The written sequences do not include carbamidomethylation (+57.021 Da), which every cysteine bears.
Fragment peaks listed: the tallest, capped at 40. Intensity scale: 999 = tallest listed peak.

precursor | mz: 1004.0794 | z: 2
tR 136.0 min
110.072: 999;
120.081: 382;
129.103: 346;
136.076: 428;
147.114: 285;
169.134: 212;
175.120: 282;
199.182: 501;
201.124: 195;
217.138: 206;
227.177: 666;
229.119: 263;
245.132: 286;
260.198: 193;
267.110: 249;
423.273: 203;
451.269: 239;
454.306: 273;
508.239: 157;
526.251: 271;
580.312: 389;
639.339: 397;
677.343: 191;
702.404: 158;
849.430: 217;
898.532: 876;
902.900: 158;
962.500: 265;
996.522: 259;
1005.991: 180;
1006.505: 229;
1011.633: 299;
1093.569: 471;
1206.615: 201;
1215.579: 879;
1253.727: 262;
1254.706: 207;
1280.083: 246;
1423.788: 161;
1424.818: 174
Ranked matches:
- LLVEEGLNQLPVEEAIIK [0.90]
Calculated monoisotopic mass: 2006.1300 Da
Share of listed intensity explained: 34%
From protein: uracil phosphoribosyltransferase (FUR1, Q59QT3)
Taxon: Candida albicans
Neutral mass: 2006.144 Da
Order taken from the database: V3-E5, G6-L7, N8-Q9, P11-V12, E13-I16
Explained peaks:
898.53,y8
227.18,b2
199.18,a2
639.34,int(PVEEAI)
129.10,y1-H2O
147.11,y1
526.25,int(PVEEA)
1253.73,y11
996.52,b9
260.20,y2
1423.79,y13
702.40,y6

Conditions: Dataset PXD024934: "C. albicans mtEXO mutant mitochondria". Organism(s): Candida albicans. Sample conditions: material: isolated mitochondria; extract: FASP trypsin digest. Digestion: trypsin. Tandem mass spectra were obtained on LTQ Orbitrap Elite by means of HCD fragmentation.